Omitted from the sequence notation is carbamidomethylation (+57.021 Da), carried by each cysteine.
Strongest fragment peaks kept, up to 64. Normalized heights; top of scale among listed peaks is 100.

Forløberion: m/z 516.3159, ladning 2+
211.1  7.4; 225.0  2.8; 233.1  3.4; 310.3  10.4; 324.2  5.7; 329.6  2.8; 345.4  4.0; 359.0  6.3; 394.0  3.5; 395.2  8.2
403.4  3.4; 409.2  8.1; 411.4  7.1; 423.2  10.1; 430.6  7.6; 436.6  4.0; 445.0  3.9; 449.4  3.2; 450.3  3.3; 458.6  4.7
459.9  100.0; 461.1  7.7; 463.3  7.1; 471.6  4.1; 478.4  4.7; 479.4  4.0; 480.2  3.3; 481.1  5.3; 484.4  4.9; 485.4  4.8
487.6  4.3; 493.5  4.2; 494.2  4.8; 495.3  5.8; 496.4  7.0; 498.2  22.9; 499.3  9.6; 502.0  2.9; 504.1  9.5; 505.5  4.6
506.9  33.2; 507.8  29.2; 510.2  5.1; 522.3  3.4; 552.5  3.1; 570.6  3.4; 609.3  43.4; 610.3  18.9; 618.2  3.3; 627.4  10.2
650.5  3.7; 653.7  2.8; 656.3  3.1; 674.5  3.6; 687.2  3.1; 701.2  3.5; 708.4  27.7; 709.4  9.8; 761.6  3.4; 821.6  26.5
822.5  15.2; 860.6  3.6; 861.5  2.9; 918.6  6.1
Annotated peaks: 211.1 b2+ | 324.2 b3+ | 409.2 y3+ | 423.2 b4+ | 459.9 y8++ | 506.9 precursor-H2O++ | 510.2 b5+ | 522.3 y4+ | 609.3 y5+ | 610.3 y5+ isotope | 708.4 y6+ | 709.4 y6+ isotope | 821.6 y7+ | 822.5 y7+ isotope | 918.6 y8+
Peptide call: LPLVSIFSR
Conf.: 99%
Chemical formula: C49H82N12O12
Explained intensity: 53%
Precursor neutral mass: 1030.617 Da

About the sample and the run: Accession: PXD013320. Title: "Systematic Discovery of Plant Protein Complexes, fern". The analysed material came from Ceratopteris richardii. The protease here was trypsin. Data acquired on Orbitrap Fusion. MS2 resolution: low (0.5 m/z tolerance).